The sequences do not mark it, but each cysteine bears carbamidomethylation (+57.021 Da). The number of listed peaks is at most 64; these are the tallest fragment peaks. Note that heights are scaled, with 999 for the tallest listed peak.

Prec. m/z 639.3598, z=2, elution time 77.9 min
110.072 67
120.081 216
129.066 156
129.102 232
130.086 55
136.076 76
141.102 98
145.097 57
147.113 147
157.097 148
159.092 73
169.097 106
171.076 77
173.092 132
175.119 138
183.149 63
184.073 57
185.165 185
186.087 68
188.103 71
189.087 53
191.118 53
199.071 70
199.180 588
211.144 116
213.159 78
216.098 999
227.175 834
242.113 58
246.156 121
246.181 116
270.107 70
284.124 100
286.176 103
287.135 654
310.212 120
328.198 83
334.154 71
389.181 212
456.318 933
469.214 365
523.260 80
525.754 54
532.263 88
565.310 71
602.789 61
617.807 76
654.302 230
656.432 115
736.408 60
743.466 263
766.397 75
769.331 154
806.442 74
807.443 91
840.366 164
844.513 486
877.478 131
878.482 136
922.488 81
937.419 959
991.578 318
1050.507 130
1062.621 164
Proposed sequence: TNAFTSSIPLVK, very high
Mods: none
Elemental formula: C58H96N14O18
Theoretical neutral mass: 1276.7027 Da
Intensity explained: 42%
Bond coverage: 8 of 11
Organism: Phaffia rhodozyma
Observed mass: 1276.705 Da
Residues the ladder does not order: T1-N2, S7-I8, P9-L10
Identified fragments: imm F = 120.081; y1-H2O = 129.102; y1-NH3 = 130.086; y1 = 147.113; a2 = 188.103; b2-NH3 = 199.071; b2 = 216.098; y2 = 246.181; b3-NH3 = 270.107; b3 = 287.135; int PLV = 310.212; y4 = 456.318; y6 = 656.432; y7 = 743.466; y8 = 844.513; y9 = 991.578; y10 = 1062.621
Further peaks fit a co-eluting peptide: LIIPADMGYGAR/2 at m/z 638.84, with y1 = 175.119; b2 = 227.175; y2 = 246.156; y5 = 523.260; y6 = 654.302; y7 = 769.331; y8 = 840.366; y9 = 937.419; y10 = 1050.507

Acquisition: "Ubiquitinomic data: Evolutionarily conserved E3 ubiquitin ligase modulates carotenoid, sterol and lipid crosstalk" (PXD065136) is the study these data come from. Organism: Phaffia rhodozyma. Recorded for this sample: strain: CBS 6938; material: cells; time: 12 h culture; extract: K-ε-GG ubiquitin remnant peptide enrichment. Digestion enzyme: trypsin. Recorded with HCD fragmentation (instrument: Q Exactive HF-X).